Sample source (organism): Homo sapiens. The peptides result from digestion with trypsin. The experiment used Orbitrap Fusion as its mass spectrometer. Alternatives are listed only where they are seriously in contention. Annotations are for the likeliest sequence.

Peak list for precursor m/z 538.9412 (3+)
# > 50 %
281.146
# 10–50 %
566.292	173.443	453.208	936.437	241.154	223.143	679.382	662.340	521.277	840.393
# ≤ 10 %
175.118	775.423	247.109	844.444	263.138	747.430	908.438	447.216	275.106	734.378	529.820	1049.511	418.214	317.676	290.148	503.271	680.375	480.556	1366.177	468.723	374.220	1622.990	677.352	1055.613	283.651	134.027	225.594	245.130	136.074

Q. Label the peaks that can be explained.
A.
ion	m/z
y1 +R	175.118
y2 +D	290.148
y3 +Y	453.208
y4 +L	566.292
y4^2	283.651
y5 +I	679.382
y6 +C[+58.0055]	840.393
y10^2	677.352
y11^2 +N	734.378
b3 +FNR	418.214
b5 +PF	662.340
b6 +L	775.423
b7 +C[+58.0055]	936.437
b7^2	468.723
b8 +I	1049.511
a6	747.430
a7	908.438
imm. Y	136.074

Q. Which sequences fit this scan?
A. FNRPFLC[+58.0055]ILYDR (prob. 0.99)

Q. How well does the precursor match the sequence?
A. A theoretical m/z of 538.9414 puts the error at -0.4 ppm.

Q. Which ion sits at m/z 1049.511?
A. The peak at m/z 1049.511 is b8: the first 8 residues (FNRPFLCI), charge 1+.

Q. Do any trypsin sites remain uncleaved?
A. Count: 0.